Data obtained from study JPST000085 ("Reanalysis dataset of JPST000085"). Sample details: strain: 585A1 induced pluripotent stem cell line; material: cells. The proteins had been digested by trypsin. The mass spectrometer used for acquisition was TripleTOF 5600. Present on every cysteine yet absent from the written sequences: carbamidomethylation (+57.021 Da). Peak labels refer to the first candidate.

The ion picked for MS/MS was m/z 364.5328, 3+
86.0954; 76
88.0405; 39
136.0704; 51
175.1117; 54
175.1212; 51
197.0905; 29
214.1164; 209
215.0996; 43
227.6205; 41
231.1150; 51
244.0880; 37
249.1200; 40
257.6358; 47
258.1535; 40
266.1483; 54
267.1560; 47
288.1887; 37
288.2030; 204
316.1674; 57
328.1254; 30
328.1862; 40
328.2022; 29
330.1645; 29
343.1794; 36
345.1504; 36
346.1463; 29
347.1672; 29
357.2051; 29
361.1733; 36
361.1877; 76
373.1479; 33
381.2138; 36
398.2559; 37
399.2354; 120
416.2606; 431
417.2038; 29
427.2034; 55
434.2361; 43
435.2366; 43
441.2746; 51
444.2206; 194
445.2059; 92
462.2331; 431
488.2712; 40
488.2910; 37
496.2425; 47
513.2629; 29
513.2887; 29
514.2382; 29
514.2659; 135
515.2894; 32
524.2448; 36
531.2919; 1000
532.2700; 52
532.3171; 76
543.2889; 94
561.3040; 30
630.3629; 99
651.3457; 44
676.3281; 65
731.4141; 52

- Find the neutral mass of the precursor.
  The expression (m/z − 1.00728) × 3 evaluates to 1090.577 Da.

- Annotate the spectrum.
  y1 (175.1212) | y2 (288.2030) | y3 (416.2606) | y4 (531.2919) | y4^2 (266.1483) | y5 (630.3629) | y6 (731.4141) | b2 (214.1164) | b3 (361.1877) | b4 (462.2331) | b5 (561.3040) | b6 (676.3281) | y3-NH3 (399.2354) | y4-NH3 (514.2659) | y4-NH3^2 (257.6358) | y6-H2O^2 (357.2051) | b2-NH3 (197.0905) | b3-H2O (343.1794) | b4-H2O (444.2206) | b4-NH3 (445.2059) | b5-H2O (543.2889) | imm(L/I) (86.0954) | imm(D) (88.0405)

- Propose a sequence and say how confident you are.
  1. VNFTVDQIR	very high, 99%